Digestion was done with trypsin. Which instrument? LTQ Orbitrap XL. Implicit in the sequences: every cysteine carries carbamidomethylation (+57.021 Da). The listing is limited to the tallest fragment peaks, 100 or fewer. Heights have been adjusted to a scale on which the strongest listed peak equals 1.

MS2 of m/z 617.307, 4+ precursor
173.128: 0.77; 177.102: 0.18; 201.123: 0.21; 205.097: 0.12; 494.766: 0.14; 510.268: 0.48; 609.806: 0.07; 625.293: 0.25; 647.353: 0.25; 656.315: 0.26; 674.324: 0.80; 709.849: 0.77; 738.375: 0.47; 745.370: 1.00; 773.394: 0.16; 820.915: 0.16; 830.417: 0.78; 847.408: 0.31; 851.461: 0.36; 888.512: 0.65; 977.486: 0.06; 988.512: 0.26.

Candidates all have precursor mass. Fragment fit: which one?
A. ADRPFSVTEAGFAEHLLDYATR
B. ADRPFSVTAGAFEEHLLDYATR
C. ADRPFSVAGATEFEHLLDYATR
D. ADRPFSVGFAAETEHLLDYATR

Best fit: D

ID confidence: 0.99
Peak assignments: {"y4": 510.268, "y5": 625.293, "y6": 738.375, "y7": 851.461, "y8": 988.512, "y8++": 494.766, "y10++": 609.806, "y12++": 709.849, "y13++": 745.370, "y15++": 847.408, "b6": 674.324, "b7": 773.394, "b8": 830.417, "b9": 977.486, "b6-H2O": 656.315, "internal-GF-CO": 177.102, "internal-GF": 205.097}